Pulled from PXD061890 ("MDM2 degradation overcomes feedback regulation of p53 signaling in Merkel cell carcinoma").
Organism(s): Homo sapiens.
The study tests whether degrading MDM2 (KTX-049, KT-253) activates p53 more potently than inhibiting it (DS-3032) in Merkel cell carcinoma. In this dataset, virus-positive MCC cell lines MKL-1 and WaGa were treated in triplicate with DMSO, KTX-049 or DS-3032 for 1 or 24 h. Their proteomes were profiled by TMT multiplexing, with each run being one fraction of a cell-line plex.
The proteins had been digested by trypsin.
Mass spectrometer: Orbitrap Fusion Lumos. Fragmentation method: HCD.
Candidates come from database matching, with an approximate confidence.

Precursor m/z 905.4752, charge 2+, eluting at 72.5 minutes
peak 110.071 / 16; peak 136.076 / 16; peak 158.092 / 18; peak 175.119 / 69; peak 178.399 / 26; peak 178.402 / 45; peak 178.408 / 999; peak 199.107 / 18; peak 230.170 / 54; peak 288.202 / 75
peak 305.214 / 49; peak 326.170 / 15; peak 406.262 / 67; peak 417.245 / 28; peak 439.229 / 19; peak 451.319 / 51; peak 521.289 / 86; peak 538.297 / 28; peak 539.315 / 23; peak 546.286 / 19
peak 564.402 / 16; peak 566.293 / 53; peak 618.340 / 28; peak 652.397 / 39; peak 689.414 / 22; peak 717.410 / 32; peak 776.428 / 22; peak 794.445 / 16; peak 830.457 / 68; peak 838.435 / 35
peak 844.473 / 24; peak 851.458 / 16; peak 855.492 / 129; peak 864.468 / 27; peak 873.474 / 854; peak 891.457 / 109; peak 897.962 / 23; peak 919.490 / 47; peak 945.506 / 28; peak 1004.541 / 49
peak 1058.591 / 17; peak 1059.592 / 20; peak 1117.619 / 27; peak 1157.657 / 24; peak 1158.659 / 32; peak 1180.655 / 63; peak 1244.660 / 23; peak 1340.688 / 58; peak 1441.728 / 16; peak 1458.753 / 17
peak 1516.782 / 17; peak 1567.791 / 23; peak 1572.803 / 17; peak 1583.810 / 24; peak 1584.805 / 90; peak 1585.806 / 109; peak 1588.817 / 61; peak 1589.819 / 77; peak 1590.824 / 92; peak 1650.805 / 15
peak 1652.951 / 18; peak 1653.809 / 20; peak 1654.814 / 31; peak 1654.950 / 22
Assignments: [(175.119, "y1"), (288.202, "y2"), (417.245, "y3"), (546.286, "y4"), (919.490, "y7"), (1244.660, "y10"), (406.262, "b1"), (566.293, "b2"), (776.428, "b4"), (891.457, "b5"), (1004.541, "b6"), (1117.619, "b7"), (158.092, "y1-NH3"), (855.492, "y7-CH4SO"), (1180.655, "y10-CH4SO"), (1340.688, "y11-CH4SO"), (1458.753, "b10-CH4SO"), (538.297, "a2"), (873.474, "p-CH4SO²⁺"), (305.214, "whole tag")]
Possible identities:
* [+304.2071]-TC[+57.0215]PLDLLM[+15.9949]EEIR [90%]
Calculated mass: 1808.9337 Da
Matched intensity: 42%
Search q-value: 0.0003
Protein match: Zinc finger and BTB domain-containing protein 40 (ZBTB40, Q9NUA8)
Position in protein: 544-555
Organism: Homo sapiens
Observed mass: 1808.936 Da
Order taken from the database: P3-L4